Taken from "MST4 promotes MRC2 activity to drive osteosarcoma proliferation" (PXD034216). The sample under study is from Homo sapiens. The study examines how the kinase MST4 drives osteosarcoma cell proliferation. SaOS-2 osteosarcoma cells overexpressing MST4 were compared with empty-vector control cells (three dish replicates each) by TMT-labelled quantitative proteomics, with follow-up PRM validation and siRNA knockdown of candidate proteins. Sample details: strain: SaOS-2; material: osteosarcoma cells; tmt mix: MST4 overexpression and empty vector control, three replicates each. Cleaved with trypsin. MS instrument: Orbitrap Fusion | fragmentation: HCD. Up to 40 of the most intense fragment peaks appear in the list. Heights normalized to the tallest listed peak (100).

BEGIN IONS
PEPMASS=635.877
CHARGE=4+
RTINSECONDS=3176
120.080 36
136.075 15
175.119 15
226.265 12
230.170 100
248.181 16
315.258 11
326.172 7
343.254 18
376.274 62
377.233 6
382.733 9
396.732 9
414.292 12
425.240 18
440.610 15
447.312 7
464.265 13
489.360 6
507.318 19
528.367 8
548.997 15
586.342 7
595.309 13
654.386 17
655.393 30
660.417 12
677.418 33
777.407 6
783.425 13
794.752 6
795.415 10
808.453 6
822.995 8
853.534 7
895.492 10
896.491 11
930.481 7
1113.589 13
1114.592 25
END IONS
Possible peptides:
  [+229.1629]-IAPSGHGLK[+229.1629]PLDIEFMK[+229.1629] | 0.99
Modified residues: a TMT 6/10/11-plex tag on the N-terminus, a TMT 6/10/11-plex tag on K9 and a TMT 6/10/11-plex tag on K17
Chemical formula: C109[13C]12H197N24[15N]3O29S
Calculated mass: 2539.4805 Da
Explained intensity: 62%
Bonds covered: 11 of 16
Protein: Septin-7 (SEPTIN7, Q16181)
Protein positions: 165-181
Protein's organism: Homo sapiens
Observed mass: 2539.479 Da
Specificity: one end was not made by the enzyme
Order not shown by the fragments: P3-G5, L8-K9, P10-D12
Matched peaks:
- y(1) +K[+229.1629], 376.274
- y(2) +M, 507.318
- y(3) +F, 654.386
- y(4) +E, 783.425
- b(1) +[+229.1629]-I, 343.254
- b(2) +A, 414.292
- b(5) +PSG, 655.393
- b(6)++ +H, 396.732
- b(7)++ +G, 425.240
- b(9)++ +LK[+229.1629], 660.417
- b(9)+++, 440.610
- b(12)++ +PLD, 822.995
- b(12)+++, 548.997
- a(1), 315.258
- internal PLD, 326.172
- internal GLK[+229.1629], 528.367
- imm. F, 120.080
- intact tag, 230.170